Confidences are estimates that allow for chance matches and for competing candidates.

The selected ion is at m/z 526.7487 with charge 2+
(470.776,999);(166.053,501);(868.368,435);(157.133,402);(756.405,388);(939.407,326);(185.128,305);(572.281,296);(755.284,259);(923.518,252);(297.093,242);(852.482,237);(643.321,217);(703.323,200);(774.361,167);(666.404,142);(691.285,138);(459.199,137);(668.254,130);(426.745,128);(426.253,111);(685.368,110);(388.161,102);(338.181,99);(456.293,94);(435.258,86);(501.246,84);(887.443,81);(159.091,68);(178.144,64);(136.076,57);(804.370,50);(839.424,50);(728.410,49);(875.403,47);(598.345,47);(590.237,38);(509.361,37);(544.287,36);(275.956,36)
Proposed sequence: LAISHYAMM[Oxidation]
Certainty: 99%
Error: -0.2 ppm | Cleavages seen: 7 of 8 | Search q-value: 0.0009 | Protein match: Tyrosine-protein kinase JAK1 (JAK1, P23458) | Species: Homo sapiens | Observed mass: 1051.483 Da
Annotation: 136.076: imm. Y; 157.133: a2; 166.053: y1; 185.128: b2; 297.093: y2; 338.181: int(ISH); 388.161: int(SHY); 459.199: int(SHYA); 501.246: int(ISHY); 668.254: y5; 685.368: b6; 691.285: y6-CH4SO; 728.410: a7; 755.284: y6; 756.405: b7; 804.370: y7-CH4SO; 868.368: y7; 875.403: y8-CH4SO; 887.443: b8; 939.407: y8

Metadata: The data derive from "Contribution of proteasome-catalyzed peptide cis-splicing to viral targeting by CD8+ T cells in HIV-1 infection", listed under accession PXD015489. organism=Homo sapiens. Cells lysed, HLA-I complexes immunoprecipitated with W6/32, peptides acid-eluted, RP-HPLC fractionated (odd/even pools without beta2-microglobulin), label-free LC-MS/MS on Orbitrap Fusion Lumos with de novo sequencing. Conditions of this sample: strain: CD4.221 HLA-C*03:03 transfectant; material: B cell line cells; treatment: HIV-1 NL4-3 infection; extract: HLA class I-bound peptides (W6/32 immunoprecipitation). These peptides were analyzed without prior protease digestion. Instrument | Orbitrap Fusion Lumos.